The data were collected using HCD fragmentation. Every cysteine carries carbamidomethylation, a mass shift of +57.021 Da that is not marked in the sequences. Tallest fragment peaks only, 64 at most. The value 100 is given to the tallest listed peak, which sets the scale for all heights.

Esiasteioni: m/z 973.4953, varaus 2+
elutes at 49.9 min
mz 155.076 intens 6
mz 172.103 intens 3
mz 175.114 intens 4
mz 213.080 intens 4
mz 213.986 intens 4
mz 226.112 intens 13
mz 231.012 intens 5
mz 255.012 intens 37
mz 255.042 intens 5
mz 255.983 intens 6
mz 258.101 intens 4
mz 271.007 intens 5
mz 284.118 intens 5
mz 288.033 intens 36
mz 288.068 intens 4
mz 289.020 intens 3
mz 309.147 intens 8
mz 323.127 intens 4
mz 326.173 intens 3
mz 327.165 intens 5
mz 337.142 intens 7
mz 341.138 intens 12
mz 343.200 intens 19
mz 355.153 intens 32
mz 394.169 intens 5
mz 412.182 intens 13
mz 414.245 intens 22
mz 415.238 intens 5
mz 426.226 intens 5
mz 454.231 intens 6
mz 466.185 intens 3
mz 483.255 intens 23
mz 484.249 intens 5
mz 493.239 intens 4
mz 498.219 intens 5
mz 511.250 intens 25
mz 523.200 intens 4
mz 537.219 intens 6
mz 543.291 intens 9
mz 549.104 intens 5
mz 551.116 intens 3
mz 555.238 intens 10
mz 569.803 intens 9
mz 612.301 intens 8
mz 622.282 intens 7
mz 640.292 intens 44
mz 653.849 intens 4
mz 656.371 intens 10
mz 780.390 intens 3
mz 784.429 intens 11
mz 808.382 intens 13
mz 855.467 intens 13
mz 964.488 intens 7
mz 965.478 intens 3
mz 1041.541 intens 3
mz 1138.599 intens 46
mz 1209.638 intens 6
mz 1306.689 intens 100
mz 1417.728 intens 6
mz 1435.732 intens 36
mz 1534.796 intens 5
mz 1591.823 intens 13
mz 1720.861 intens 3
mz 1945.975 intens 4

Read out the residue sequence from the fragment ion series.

Precursor at m/z 973.4953 and 2+, hence neutral mass 1944.976 Da.

y ladder, read from the C-terminal end, beginning with water plus a proton (19.018):
y(n) 414.245: +395.227 = a stretch of undetermined residues
y(n) 543.291: +129.046 = E
y(n) 656.371: +113.080 = L/I
y(n) 784.429: +128.058 = Q
y(n) 855.467: +71.038 = A
y(n) 1041.541: +186.074 = W
y(n) 1138.599: +97.058 = P
y(n) 1209.638: +71.039 = A
y(n) 1306.689: +97.051 = P
y(n) 1435.732: +129.043 = E
y(n) 1534.796: +99.064 = V
y(n) 1591.823: +57.027 = G
y(n) 1720.861: +129.038 = E
From the final y ion to the full peptide (MH+): 225.12 = a gap consistent with P + Q

The b series goes from the N-terminus, and its starting value is a proton (1.007):
b(n) 412.182: +411.175 = a stretch of undetermined residues
b(n) 511.250: +99.068 = V
b(n) 640.292: +129.042 = E
b(n) 808.382: +168.090 = a gap consistent with A + P

Together the steps give <gap 225.12>EGVEPAPWAQLE<gap 395.227>, with each open stretch written as its mass. Each L may be isoleucine.

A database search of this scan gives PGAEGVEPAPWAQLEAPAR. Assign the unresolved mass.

The gap of 225.12 is PGA, calculated 225.111.
The gap of 395.227 is APAR, calculated 395.228.
Peptide mass: 1944.969 Da (calculated).

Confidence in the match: near certain
Assigned peaks: 1306.689 [y12], 1138.599 [y10], 640.292 [b7], 1435.732 [y13], 511.250 [b6], 483.255 [a6], 414.245 [y4], 808.382 [b9], 1591.823 [y15], 412.182 [b5], 855.467 [y8], 784.429 [y7], 656.371 [y6], 543.291 [y5], 569.803 [y10 2+], 612.301 [a7], 622.282 [b7-H2O], 964.488 [parent-H2O 2+], 1209.638 [y11], 1417.728 [y13-H2O], 1534.796 [y14], 394.169 [b5-H2O], 653.849 [y12 2+], 1945.975 [parent], 493.239 [b6-H2O], 780.390 [a9], 1041.541 [y9], 1720.861 [y16], 326.173 [internal VEP]